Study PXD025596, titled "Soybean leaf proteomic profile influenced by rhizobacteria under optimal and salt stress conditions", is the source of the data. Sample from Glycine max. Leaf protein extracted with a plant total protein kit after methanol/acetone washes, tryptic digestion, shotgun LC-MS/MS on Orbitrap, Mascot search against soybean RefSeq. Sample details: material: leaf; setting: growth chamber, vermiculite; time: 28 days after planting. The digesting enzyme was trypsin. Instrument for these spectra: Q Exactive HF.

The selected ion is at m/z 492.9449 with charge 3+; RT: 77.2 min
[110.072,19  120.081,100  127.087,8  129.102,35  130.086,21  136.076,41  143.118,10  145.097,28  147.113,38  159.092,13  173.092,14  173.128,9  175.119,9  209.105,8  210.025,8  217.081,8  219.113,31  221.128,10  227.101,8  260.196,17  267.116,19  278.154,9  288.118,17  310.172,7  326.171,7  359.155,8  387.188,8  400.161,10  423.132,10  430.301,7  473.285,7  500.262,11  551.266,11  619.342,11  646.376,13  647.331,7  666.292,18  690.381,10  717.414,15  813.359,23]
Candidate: KYHAFLASEAVIK - high, 99%
Chemical formula: C70H109N17O18
Share of listed intensity explained: 62%
Neutral mass: 1475.813 Da
Stretches of unproven order: K1-A4, S8-E9, A10-V11
Annotation:
[110.072,19[Imm-H]  120.081,100[Imm-F]  127.087,8[?]  129.102,35[y1-H2O]  130.086,21[y1-NH3]  136.076,41[Imm-Y]  143.118,10[?]  145.097,28[?]  147.113,38[y1]  159.092,13[?]  173.092,14[?]  173.128,9[?]  175.119,9[?]  209.105,8[int HA]  210.025,8[?]  217.081,8[int SE]  219.113,31[int AF]  221.128,10[?]  227.101,8[?]  260.196,17[y2]  267.116,19[?]  278.154,9[?]  288.118,17[int ASE]  310.172,7[?]  326.171,7[?]  359.155,8[int ASEA]  387.188,8[int SEAV]  400.161,10[?]  423.132,10[?]  430.301,7[y4]  473.285,7[?]  500.262,11[b4]  551.266,11[b10-NH3^2+]  619.342,11[?]  646.376,13[y6]  647.331,7[b5]  666.292,18[?]  690.381,10[?]  717.414,15[y7]  813.359,23[?]]